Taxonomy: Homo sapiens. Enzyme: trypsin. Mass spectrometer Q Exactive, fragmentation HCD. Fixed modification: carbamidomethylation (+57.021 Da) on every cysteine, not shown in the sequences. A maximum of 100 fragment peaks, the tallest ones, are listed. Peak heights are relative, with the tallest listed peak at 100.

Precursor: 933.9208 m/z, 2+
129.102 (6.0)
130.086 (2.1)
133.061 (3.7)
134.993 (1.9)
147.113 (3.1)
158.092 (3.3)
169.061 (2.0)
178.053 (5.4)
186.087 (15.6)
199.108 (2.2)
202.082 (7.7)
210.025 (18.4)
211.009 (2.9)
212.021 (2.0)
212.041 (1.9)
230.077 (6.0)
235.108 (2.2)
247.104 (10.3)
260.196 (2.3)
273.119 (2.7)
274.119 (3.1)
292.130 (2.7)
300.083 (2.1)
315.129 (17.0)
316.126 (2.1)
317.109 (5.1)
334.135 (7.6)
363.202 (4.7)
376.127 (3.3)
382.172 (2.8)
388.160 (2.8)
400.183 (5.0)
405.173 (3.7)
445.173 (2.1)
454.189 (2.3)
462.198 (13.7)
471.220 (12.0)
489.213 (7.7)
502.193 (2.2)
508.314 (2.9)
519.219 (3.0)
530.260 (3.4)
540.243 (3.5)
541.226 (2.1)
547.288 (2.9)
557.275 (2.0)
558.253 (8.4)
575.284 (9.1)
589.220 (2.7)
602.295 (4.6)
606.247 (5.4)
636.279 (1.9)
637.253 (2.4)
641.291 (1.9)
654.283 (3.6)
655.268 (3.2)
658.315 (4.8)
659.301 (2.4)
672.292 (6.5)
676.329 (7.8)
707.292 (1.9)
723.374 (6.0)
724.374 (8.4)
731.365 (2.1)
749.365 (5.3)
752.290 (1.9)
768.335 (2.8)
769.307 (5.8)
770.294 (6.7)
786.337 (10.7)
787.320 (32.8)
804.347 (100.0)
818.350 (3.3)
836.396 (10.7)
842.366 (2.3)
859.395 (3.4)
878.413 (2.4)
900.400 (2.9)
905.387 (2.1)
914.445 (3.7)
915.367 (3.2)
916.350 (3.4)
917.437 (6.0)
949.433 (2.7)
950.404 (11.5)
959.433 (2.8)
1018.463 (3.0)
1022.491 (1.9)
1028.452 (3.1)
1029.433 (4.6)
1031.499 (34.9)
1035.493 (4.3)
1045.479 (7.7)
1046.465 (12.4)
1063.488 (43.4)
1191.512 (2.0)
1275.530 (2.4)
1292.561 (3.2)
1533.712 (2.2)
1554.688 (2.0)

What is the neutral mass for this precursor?
With 1.00728 as the proton mass, (m/z − 1.00728) × 2 = 1865.827 Da.

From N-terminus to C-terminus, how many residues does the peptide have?
Length: 17 residues.

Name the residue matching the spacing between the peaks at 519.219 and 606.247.
Difference 87.028, in line with serine (S) (residue mass 87.032).

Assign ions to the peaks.
133.061 (y1 +N); 247.104 (y2 +N); 334.135 (y3 +S); 405.173 (y4 +A); 519.219 (y5 +N); 606.247 (y6 +S); 707.292 (y7 +T); 804.347 (y8 +P); 917.437 (y9 +I); 1191.512 (y11 +CN); 1292.561 (y12 +T); 186.087 (b2 +NA); 315.129 (b3 +E); 462.198 (b4 +F); 575.284 (b5 +L); 676.329 (b6 +T); 950.404 (b8 +CN); 1063.488 (b9 +I); 1533.712 (b14); 230.077 (y2-NH3); 316.126 (y3-H2O); 317.109 (y3-NH3); 502.193 (y5-NH3); 589.220 (y6-NH3); 786.337 (y8-H2O); 787.320 (y8-NH3); 900.400 (y9-NH3); 1275.530 (y12-NH3); 169.061 (b2-NH3); 445.173 (b4-NH3); 557.275 (b5-H2O); 558.253 (b5-NH3); 658.315 (b6-H2O); 659.301 (b6-NH3); 818.350 (b7-H2O); 1045.479 (b9-H2O); 1046.465 (b9-NH3); 158.092 (a2); 547.288 (a5); 1035.493 (a9); 199.108 (int PT); 202.082 (int SN); 273.119 (int SNA); 376.127 (int TCN); 400.183 (int PTSN); 471.220 (int PTSNA); 489.213 (int LTCN)

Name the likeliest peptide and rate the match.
{"NAEFLTCNIPTSNASNN": "firm"}

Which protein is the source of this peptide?
Double-stranded RNA-specific adenosine deaminase (ADAR, P55265), residues 386 to 402.

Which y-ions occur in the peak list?
y1, y2, y3, y4, y5, y6, y7, y8, y9, y11 and y12.

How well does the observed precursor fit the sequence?
The calculated value is m/z 933.9180, and the resulting error is +3.0 ppm.

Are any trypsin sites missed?
No missed cleavages.